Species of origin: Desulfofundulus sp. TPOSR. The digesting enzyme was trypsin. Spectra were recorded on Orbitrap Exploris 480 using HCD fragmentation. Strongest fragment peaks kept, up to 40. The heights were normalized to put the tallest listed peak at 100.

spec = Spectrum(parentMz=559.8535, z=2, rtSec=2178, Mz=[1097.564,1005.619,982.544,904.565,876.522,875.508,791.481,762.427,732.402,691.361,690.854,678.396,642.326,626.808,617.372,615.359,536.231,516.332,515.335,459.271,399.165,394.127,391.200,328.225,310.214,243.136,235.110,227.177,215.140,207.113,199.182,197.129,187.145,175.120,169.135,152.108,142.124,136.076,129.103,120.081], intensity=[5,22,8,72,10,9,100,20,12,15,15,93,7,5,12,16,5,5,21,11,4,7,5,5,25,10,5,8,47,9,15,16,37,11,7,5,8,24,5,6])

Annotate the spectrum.
136.076 imm Y, 175.120 y1, 187.145 a2, 197.129 b2-H2O, 199.182 internal-II-CO, 215.140 b2, 227.177 internal-II, 310.214 b3-H2O, 328.225 b3, 391.200 internal-IYN, 515.335 y4, 678.396 y5, 791.481 y6, 904.565 y7, 1005.619 y8

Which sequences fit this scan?
LTIIYNIIR
Match confidence: 0.99